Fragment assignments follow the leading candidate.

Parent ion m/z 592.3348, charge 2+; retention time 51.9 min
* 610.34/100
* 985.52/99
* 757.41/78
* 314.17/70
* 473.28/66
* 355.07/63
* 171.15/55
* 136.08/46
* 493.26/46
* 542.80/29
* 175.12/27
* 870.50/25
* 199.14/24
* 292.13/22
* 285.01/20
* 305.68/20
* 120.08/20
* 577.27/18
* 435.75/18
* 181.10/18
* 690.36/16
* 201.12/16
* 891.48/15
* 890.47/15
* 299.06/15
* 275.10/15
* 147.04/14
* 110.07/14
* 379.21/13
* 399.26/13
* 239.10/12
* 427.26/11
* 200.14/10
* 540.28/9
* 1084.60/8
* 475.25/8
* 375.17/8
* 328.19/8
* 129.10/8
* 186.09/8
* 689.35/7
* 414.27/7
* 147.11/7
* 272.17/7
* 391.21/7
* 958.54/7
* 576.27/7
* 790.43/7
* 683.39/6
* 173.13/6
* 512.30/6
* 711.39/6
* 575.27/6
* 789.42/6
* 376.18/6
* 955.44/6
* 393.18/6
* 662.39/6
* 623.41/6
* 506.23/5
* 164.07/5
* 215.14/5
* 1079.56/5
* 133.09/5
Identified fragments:
175.12,y1
473.28,y4
610.34,y5
305.68,y5 2+
757.41,y6
379.21,y6 2+
870.50,y7
435.75,y7 2+
985.52,y8
493.26,y8 2+
1084.60,y9
542.80,y9 2+
199.14,b2
314.17,b3
427.26,b4
711.39,b6
171.15,a2
399.26,a4
683.39,a6
186.09,internal GQ
328.19,internal VDL
110.07,imm. H
120.08,imm. F
First choice: VVDLFHGQLR
Probability: 99%
Competing matches: none
Theoretical neutral mass: 1182.6509 Da; Intensity explained: 61%; Species: Homo sapiens

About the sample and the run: The sample was obtained from Homo sapiens. Tandem mass spectra were obtained by HCD.